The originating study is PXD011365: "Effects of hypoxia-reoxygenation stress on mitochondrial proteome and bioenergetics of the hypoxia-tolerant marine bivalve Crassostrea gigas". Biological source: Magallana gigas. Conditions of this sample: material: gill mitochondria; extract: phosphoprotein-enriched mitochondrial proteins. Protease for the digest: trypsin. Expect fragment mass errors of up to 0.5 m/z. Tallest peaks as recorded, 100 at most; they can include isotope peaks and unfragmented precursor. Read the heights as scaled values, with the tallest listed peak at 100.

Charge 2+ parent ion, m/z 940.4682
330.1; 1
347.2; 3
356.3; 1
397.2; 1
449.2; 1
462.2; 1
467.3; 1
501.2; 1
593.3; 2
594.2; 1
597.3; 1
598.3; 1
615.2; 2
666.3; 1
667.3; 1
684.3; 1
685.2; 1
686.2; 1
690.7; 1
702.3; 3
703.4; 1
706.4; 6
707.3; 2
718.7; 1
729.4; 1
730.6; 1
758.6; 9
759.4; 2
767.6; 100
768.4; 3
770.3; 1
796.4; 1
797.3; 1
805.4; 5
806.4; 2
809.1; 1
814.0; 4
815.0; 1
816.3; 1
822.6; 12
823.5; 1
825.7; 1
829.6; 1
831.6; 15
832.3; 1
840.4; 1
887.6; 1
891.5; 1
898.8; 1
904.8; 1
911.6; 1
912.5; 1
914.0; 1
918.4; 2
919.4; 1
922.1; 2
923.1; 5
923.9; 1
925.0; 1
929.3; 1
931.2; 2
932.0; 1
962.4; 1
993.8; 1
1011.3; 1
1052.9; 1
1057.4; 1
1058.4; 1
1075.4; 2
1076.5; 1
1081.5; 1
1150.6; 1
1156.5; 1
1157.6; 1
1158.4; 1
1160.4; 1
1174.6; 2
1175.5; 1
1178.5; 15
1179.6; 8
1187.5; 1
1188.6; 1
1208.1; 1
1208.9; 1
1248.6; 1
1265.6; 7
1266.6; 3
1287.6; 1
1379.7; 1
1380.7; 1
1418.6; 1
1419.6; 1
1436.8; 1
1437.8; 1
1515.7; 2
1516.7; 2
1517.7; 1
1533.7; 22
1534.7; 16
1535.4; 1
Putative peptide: SMQPGNSPYIVLMDSLK
Chance of being right: 0.99
Other contenders: none
PTMs: none
Chemical formula: C82H134N20O26S2
Theoretical neutral mass: 1878.9220 Da
Explained intensity: 70%
What each peak is:
* 593.3 = y5
* 594.2 = y5 isotope
* 702.3 = b7
* 703.4 = b7 isotope
* 706.4 = y6
* 707.3 = y6 isotope
* 758.6 = y14-H2O(2+)
* 767.6 = y14(2+)
* 805.4 = y7
* 806.4 = y7 isotope
* 822.6 = y15-H2O(2+)
* 831.6 = y15(2+)
* 1174.6 = b11
* 1175.5 = b11 isotope
* 1178.5 = y10
* 1179.6 = y10 isotope
* 1265.6 = y11
* 1266.6 = y11 isotope
* 1533.7 = b14 or y14